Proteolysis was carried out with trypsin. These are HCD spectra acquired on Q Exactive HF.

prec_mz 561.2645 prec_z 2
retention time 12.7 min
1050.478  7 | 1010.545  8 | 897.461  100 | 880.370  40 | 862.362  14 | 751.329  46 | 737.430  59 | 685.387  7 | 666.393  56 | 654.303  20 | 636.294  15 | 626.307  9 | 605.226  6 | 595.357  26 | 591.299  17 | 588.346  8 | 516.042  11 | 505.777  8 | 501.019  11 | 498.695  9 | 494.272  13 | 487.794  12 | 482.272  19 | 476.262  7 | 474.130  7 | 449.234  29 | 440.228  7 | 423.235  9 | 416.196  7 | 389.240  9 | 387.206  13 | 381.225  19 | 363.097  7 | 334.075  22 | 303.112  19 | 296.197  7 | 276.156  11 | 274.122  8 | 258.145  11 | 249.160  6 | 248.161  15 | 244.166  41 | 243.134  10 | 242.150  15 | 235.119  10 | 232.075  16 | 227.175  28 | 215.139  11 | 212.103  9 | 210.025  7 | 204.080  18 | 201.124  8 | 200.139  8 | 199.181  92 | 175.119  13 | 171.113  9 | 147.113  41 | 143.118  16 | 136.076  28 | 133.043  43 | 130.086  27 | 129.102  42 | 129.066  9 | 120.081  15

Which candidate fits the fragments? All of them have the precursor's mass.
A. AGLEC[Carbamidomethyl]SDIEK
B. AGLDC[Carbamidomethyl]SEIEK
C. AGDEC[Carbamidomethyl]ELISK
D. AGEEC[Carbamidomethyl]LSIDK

Answer: A (AGLEC[Carbamidomethyl]SDIEK). b and y ions matched to peaks: 9 for A, 7 for B, 3 for C and 3 for D.

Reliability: 99%
Fragment assignments: 147.113 is y1, 276.156 is y2, 389.240 is y3, 591.299 is y5, 751.329 is y6, 880.370 is y7, 1050.478 is y9, 129.066 is b2, 242.150 is b3, 129.102 is y1-H2O, 130.086 is y1-NH3, 258.145 is y2-H2O, 862.362 is y7-H2O, 133.043 is imm(C(cam))